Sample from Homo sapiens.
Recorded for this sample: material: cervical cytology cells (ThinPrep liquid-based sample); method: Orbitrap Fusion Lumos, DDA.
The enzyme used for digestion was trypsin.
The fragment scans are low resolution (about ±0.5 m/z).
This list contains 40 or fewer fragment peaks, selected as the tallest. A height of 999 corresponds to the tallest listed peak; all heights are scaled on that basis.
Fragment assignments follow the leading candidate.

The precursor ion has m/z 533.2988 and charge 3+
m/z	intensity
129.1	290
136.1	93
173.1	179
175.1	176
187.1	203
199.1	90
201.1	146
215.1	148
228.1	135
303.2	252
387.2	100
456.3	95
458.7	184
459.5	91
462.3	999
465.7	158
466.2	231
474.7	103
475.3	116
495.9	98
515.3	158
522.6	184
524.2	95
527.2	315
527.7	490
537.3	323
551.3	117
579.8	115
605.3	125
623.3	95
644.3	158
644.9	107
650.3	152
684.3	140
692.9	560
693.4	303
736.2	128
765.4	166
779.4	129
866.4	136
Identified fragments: none made
Rank 1: unknown